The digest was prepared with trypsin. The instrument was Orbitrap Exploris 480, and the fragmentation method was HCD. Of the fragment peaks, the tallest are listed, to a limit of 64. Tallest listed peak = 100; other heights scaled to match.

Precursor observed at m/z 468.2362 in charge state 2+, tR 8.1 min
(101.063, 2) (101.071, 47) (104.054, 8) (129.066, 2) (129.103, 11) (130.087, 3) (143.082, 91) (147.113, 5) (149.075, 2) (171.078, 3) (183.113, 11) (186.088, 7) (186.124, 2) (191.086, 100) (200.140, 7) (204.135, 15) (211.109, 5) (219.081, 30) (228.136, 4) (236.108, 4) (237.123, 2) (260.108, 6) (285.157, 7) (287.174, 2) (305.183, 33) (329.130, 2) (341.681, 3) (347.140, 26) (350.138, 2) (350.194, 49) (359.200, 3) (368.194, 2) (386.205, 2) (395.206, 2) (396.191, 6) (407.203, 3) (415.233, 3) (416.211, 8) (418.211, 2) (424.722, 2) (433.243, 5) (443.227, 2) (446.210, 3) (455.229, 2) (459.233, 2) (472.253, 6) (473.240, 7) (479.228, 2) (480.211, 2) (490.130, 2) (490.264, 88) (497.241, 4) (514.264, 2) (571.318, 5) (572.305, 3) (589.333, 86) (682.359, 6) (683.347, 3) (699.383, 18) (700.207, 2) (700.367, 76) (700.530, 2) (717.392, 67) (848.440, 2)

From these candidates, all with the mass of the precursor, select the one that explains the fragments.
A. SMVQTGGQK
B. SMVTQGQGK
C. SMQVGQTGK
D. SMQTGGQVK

It is C, SMQVGQTGK.

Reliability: 99%
Fragment matches:
m/z 147.113: y1
m/z 204.135: y2
m/z 305.183: y3
m/z 433.243: y4
m/z 490.264: y5
m/z 589.333: y6
m/z 717.392: y7
m/z 359.200: y7++
m/z 848.440: y8
m/z 424.722: y8++
m/z 219.081: b2
m/z 347.140: b3
m/z 446.210: b4
m/z 129.103: y1-H2O
m/z 130.087: y1-NH3
m/z 186.124: y2-H2O
m/z 287.174: y3-H2O
m/z 415.233: y4-H2O
m/z 416.211: y4-NH3
m/z 472.253: y5-H2O
m/z 473.240: y5-NH3
m/z 237.123: y5-NH3++
m/z 571.318: y6-H2O
m/z 572.305: y6-NH3
m/z 699.383: y7-H2O
m/z 700.367: y7-NH3
m/z 350.194: y7-H2O++
m/z 329.130: b3-H2O
m/z 191.086: a2
m/z 418.211: a4
m/z 459.233: prec-H2O++
m/z 186.088: internal-GQ
m/z 200.140: internal-QV-CO
m/z 228.136: internal-QV
m/z 260.108: internal-MQ
m/z 285.157: internal-QVG
m/z 386.205: internal-VGQT
m/z 101.071: Imm-Q
m/z 104.054: Imm-M